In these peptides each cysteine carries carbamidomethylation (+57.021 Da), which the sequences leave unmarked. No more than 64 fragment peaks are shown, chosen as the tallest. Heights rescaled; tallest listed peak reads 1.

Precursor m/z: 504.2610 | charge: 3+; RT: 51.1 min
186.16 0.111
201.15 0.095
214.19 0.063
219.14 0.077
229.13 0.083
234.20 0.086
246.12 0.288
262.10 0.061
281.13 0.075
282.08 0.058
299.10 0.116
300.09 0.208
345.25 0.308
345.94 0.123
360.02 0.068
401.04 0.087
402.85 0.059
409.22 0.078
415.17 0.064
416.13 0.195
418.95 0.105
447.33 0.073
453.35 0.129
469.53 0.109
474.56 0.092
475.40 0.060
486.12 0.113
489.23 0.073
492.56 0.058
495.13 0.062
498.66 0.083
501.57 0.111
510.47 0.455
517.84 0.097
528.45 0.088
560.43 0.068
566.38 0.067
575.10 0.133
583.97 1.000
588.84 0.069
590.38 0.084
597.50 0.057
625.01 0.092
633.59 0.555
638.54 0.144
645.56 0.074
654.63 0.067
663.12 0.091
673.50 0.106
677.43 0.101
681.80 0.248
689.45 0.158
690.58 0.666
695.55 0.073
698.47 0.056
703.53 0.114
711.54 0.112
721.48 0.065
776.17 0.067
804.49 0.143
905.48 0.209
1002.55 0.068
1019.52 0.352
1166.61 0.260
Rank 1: MNVFNTDVRSLSK
Conf.: 99%
Alternatives: none found
Chemical formula: C64H107N19O21S
Precursor error: +0.1 ppm
Protein match: Calcium-transporting ATPase (ATP2A1, A0ABM5GSL3)
Residues: 452-464
Residues whose order the peaks leave open: R9-L11, S12-K13
Ions assigned: 234.20 y2+, 590.38 y5+, 689.45 y6+, 804.49 y7+, 905.48 y8+, 453.35 y8++, 1019.52 y9+, 510.47 y9++, 1166.61 y10+, 583.97 y10++, 633.59 y11++, 690.58 y12++, 246.12 b2+, 1002.55 y9-NH3+, 229.13 b2-NH3+, 345.25 y6++ or b3+, 498.66 prec-H2O+++

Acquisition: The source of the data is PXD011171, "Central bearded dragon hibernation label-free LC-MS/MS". Sample origin: Pogona vitticeps. The enzyme used for digestion was trypsin. The instrument used was Orbitrap Fusion Lumos. Fragment tolerance: 0.5 m/z.